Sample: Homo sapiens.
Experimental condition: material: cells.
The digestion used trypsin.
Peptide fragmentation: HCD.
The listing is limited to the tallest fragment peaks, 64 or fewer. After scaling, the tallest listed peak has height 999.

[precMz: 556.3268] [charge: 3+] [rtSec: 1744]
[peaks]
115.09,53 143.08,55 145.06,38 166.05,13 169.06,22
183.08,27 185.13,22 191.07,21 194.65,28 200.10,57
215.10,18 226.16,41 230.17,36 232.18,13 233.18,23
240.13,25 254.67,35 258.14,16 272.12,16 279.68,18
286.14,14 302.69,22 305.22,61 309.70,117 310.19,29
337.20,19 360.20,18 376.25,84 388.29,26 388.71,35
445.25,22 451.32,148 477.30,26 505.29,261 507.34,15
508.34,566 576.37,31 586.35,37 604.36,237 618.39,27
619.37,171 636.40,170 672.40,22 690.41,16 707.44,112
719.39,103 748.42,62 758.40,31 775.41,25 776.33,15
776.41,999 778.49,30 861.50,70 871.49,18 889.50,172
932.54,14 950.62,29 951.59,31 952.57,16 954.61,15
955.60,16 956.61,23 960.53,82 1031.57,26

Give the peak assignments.
451.32: y_1 +K[TMTpro]; 226.16: y_1^2; 508.34: y_2 +G; 254.67: y_2^2; 636.40: y_3 +Q; 707.44: y_4 +A; 376.25: b_1 +[TMTpro]-A; 505.29: b_2 +E; 604.36: b_3 +V; 719.39: b_4 +N[Deamidated]; 776.41: b_5 +G; 889.50: b_6 +L; 960.53: b_7 +A; 1031.57: b_8 +A; 618.39: y_3-H2O; 619.37: y_3-NH3; 310.19: y_3-NH3^2; 690.41: y_4-NH3; 586.35: b_3-H2O; 758.40: b_5-H2O; 871.49: b_6-H2O; 477.30: a_2; 576.37: a_3; 748.42: a_5; 861.50: a_6; 932.54: a_7; 115.09: int AA-CO; 143.08: int AA; 185.13: int LA; 200.10: int AQ; 215.10: int VN[Deamidated]; 272.12: int VN[Deamidated]G; 286.14: int N[Deamidated]GL; 305.22: tag ion

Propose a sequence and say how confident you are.
  [TMTpro]-AEVN[Deamidated]GLAAQGK[TMTpro]: firm, 99%

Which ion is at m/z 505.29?
The annotation at m/z 505.29 is b_2, which stands for the first 2 residues (AE), charge 1+.

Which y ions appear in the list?
y1, y2, y3 and y4.

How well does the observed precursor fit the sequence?
Error in ppm: +2.3 (calculated m/z 556.3255).

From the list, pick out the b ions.
b1, b2, b3, b4, b5, b6, b7 and b8.